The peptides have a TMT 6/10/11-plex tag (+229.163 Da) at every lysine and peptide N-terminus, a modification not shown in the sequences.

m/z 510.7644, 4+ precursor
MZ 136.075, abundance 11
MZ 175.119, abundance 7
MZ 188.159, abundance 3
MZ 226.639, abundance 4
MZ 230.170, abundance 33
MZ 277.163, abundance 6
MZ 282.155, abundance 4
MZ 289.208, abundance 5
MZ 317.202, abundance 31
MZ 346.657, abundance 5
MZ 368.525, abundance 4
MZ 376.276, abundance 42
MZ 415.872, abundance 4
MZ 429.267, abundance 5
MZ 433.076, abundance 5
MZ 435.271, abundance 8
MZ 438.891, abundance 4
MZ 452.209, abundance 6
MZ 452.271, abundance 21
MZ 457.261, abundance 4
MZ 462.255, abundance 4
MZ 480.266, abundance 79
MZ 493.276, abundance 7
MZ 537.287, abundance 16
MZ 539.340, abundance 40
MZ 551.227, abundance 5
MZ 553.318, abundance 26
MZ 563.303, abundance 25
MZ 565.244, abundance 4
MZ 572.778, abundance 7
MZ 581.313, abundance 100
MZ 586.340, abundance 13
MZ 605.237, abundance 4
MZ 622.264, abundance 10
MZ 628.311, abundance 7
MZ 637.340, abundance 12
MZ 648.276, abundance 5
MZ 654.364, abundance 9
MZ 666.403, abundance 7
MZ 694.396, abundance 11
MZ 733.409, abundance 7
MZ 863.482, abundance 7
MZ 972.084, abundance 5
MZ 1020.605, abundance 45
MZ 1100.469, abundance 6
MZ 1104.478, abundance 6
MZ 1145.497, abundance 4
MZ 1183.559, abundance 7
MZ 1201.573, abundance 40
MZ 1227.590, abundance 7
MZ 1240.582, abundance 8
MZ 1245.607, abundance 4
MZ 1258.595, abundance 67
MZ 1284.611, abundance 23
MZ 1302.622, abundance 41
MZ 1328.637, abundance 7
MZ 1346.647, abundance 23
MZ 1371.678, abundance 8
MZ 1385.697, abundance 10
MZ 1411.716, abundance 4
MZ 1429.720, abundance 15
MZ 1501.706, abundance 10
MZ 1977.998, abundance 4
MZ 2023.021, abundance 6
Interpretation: SYTITGLQPGTDYK plus a calcium ion in place of two protons (+37.947 Da), site not determined
Confidence: fairly confident, 90%
Precursor neutral mass: 2039.028 Da
Assigned peaks: 581.313 [b3], 480.266 [b2], 376.276 [y1], 539.340 [y2], 230.170 [intact tag], 317.202 [b1], 553.318 [a3], 563.303 [b3-H2O], 1346.647 [y10], 452.271 [a2], 136.075 [Y immonium], 694.396 [b4], 1501.706 [b12], 1227.590 [y9-H2O], 1328.637 [y10-H2O], 666.403 [a4], 289.208 [a1], 346.657 [y3++], 462.255 [b2-H2O], 1245.607 [y9]

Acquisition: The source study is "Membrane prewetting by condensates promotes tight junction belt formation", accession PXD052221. Taxon: Canis lupus familiaris. APEX2 biotin-phenol labelling, SP3 digestion with trypsin, TMT10plex labelling, high-pH fractionation into 6 fractions, nanoLC on Orbitrap Fusion Lumos, data-dependent acquisition. Experimental condition: strain: MDCK-II. Digestion protease: trypsin. Instrument: Orbitrap Fusion Lumos.